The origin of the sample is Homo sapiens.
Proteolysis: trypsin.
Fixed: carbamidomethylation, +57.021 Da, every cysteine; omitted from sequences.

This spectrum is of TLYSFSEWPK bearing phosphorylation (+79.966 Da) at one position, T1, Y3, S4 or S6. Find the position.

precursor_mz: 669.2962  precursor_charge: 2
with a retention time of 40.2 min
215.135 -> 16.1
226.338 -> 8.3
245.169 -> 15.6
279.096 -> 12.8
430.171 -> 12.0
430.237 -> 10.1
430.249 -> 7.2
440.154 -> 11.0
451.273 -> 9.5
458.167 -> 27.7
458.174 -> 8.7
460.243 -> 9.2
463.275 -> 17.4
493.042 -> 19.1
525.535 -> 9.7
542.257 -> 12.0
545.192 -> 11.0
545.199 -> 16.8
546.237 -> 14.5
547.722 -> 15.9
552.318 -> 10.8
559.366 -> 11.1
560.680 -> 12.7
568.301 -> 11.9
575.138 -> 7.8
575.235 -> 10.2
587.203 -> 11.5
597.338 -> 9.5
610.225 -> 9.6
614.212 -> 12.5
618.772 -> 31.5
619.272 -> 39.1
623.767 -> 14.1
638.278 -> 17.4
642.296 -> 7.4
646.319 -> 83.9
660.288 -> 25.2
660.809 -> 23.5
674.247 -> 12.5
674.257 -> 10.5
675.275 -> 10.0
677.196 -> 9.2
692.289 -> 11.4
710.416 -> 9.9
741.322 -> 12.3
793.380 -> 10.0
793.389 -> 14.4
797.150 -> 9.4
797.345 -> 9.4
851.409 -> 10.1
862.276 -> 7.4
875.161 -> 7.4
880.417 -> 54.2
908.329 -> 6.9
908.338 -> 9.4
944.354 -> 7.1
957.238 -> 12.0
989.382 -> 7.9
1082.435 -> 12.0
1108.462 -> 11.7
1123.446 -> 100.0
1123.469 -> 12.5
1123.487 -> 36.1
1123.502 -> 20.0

The ion evidence from b3 at 458.167 and y7 at 880.417 matches a modified Y3 and not a modification on S4. It is Y3, and not T1, that fits b2 at 215.135, y9(2+) at 618.772 and y8 at 1123.446. Y3, not S6, is consistent with b3 at 458.167, y5 at 646.319 and y7 at 880.417. Result: site Y3, TLY(+79.97)SFSEWPK.

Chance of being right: 0.99
Identified fragments: {"1123.446": "y8", "646.319": "y5", "880.417": "y7", "619.272": "y9(2+) isotope", "618.772": "y9(2+)", "458.167": "b3", "660.288": "precursor-H2O(2+)", "545.199": "b4", "215.135": "b2", "793.389": "y6", "430.171": "a3", "542.257": "y4-NH3", "440.154": "b3-H2O", "674.257": "b5-H2O", "908.338": "b7", "430.249": "y3"}